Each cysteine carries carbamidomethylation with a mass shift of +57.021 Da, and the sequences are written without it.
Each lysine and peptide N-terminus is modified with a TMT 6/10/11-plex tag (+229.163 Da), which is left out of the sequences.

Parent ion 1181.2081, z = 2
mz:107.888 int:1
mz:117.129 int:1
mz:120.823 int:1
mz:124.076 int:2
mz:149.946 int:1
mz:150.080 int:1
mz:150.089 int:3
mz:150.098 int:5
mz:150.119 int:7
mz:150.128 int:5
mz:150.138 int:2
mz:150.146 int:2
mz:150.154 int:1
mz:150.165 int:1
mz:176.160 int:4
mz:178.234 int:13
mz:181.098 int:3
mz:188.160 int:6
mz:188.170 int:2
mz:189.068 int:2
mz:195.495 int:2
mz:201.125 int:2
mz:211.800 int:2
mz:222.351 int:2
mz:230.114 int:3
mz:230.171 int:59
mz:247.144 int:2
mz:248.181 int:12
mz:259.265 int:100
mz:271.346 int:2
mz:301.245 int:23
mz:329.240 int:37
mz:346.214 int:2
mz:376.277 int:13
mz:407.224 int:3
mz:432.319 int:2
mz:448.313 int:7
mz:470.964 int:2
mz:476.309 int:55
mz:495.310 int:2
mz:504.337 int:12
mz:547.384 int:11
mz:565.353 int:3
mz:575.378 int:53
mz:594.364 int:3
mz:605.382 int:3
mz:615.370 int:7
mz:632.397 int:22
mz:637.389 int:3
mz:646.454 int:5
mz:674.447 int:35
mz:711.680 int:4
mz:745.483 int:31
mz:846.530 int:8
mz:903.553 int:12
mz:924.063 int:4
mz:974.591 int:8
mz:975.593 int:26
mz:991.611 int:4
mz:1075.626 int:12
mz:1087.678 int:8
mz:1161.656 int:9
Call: VFVVATGALLSPTMIQQK [near certain]
Error: +4.6 ppm | Explained intensity: 63% | Organism: Bacillus subtilis | Precursor neutral mass: 2360.402 Da | Residues the ladder does not order: S11-I15
Ion assignments: {"y1 +K": 376.28, "y2 +Q": 504.34, "y3 +Q": 632.40, "y8": 1161.66, "b1 +V": 329.24, "b2 +F": 476.31, "b3 +V": 575.38, "b4 +V": 674.45, "b5 +A": 745.48, "b6 +T": 846.53, "b7 +G": 903.55, "b8 +A": 974.59, "b9 +L": 1087.68, "y3-NH3": 615.37, "a1": 301.25, "a2": 448.31, "a3": 547.38, "a4": 646.45, "internal LS": 201.13, "internal ATG": 230.11, "internal FV": 247.14, "internal FVV": 346.21, "whole tag": 230.17}

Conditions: Source organism: Bacillus subtilis PY79. Experimental condition: strain: PY79; material: mature spores; extract: high pH reversed-phase peptide fraction; fraction: 8. Protease for the digest: trypsin. For these measurements the instrument was Orbitrap Fusion.